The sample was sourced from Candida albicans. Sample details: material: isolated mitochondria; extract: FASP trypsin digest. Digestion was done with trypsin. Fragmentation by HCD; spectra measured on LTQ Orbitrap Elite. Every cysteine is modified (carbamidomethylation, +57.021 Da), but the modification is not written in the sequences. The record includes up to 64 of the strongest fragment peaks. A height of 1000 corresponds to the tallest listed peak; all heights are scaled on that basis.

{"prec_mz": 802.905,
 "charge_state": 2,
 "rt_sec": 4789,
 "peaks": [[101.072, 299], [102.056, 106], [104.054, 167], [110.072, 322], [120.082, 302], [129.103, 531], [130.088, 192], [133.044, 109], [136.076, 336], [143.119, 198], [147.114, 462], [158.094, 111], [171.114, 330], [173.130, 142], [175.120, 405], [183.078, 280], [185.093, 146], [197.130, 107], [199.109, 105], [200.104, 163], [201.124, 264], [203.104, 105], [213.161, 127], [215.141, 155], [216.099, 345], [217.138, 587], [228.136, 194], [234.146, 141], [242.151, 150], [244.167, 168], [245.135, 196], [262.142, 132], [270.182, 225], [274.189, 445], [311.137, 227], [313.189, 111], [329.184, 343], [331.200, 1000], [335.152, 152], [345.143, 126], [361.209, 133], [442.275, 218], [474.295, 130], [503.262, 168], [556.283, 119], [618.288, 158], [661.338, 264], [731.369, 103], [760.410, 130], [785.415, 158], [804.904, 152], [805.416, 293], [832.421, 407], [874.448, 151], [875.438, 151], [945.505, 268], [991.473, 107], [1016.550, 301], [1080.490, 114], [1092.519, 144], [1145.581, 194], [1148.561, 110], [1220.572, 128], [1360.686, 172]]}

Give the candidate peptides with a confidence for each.
MISQEAITLDNDVR, probability 99%

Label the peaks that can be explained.
101.072 imm Q, 102.056 imm E, 104.054 imm M, 158.094 y1-NH3+, 175.120 y1+, 217.138 a2+, 245.135 b2+, 274.189 y2+, 329.184 internal ISQ, 345.143 internal SQE, 503.262 y4+, 618.288 y5+, 731.369 y6+, 832.421 y7+, 874.448 b8+, 945.505 y8+, 1016.550 y9+, 1145.581 y10+, 1360.686 y12+
Another precursor seems to contribute: GALGGTCLNVGCIPSK, charge 2, m/z 802.40; its peaks: 147.114 y1+, 234.146 y2+, 242.151 b3+, 331.200 y3+, 661.338 y6+, 760.410 y7+